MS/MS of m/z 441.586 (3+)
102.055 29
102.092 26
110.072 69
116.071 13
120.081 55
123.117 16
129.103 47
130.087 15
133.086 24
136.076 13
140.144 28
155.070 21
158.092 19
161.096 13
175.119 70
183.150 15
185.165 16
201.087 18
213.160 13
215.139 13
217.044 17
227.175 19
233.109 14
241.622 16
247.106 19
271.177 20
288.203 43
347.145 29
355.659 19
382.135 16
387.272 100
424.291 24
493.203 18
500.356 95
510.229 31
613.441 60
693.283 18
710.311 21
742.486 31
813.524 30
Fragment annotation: 387.27 y3; 500.36 y4; 175.12 y1; 110.07 imm H; 613.44 y5; 288.20 y2; 510.23 b4; 742.49 y6; 813.52 y7; 347.15 b6-NH3²⁺; 102.06 imm E; 710.31 b6; 271.18 y2-NH3; 355.66 b6²⁺; 158.09 y1-NH3; 227.18 LI internal; 247.11 b4-NH3²⁺; 693.28 b6-NH3; 201.09 AE internal; 493.20 b4-NH3; 382.14 DEH internal; 185.17 IV-CO internal; 213.16 IV internal
Peptide call: KDEHAELIVLR (99%)
PTMs: none
Formula: C58H99N17O18
Calculated mass: 1321.7354 Da
Share of listed intensity explained: 68%
Cleavages seen: 7 of 10
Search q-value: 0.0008
Taxon: Homo sapiens
Precursor neutral mass: 1321.736 Da

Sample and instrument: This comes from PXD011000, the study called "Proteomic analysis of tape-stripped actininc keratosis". The sample derives from Homo sapiens. Sample conditions: material: skin stratum corneum (tape strip); clinical group: normal skin. Peptides were produced with trypsin as the protease. Peptides were fragmented with HCD and the spectra were recorded on Q Exactive.